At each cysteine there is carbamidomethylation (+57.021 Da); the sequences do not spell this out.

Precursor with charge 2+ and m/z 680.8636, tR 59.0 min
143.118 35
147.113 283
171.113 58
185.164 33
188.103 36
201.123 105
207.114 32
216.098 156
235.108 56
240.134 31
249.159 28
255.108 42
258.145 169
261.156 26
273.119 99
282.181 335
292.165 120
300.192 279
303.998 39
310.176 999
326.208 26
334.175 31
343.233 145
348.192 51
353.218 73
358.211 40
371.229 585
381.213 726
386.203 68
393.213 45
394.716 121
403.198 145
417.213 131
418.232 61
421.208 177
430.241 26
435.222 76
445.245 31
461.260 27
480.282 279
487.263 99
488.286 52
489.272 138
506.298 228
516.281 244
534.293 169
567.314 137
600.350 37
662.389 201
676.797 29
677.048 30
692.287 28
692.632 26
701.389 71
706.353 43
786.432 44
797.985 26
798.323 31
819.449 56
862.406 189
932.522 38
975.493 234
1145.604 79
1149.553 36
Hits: {"VAEEILM(ox)NAINK": "75%", "NTGIICTIGPASR selected as M+1": "5%"}
The evidence is split between these peptides.
Fragment assignments (best match):
147.113	y1
261.156	y2
706.353	y6
932.522	y8
171.113	b2
143.118	a2

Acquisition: Taxon: Bos taurus. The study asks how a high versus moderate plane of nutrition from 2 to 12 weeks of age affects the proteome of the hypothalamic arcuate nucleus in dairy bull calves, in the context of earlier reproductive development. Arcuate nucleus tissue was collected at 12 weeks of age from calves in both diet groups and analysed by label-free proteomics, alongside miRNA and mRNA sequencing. Proteolysis was carried out with trypsin. The peptide ions were fragmented by HCD; the mass spectrometer was Q Exactive HF.